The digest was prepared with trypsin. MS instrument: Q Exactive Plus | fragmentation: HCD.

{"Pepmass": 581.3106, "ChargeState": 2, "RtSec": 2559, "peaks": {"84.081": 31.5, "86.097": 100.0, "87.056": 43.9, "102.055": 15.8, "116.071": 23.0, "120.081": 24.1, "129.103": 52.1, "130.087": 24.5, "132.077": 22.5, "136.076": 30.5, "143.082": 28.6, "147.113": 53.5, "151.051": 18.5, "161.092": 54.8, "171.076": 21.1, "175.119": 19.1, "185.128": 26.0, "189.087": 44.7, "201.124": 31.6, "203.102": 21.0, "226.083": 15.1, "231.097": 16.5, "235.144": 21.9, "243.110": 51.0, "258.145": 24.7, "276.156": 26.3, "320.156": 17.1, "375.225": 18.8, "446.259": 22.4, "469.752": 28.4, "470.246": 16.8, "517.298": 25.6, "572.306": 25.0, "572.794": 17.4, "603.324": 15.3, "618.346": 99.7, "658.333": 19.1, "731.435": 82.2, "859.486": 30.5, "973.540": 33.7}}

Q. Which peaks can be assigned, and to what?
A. imm(L/I) at 86.097; y6 at 618.346; y7 at 731.435; a2 at 161.092; y1 at 147.113; y1-H2O at 129.103; internal NQ at 243.110; b2 at 189.087; imm(N) at 87.056; y9 at 973.540; imm(K-NH3) at 84.081; y8 at 859.486; internal AA at 143.082; y2 at 276.156; y5 at 517.298; parent-H2O++ at 572.306; y2-H2O at 258.145; y1-NH3 at 130.087; y4 at 446.259; b2-H2O at 171.076; y3 at 375.225; parent-NH3++ at 572.794; imm(E) at 102.055

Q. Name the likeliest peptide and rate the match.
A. STNQLTAAVEK
Reliability: 0.99
Next best: nothing close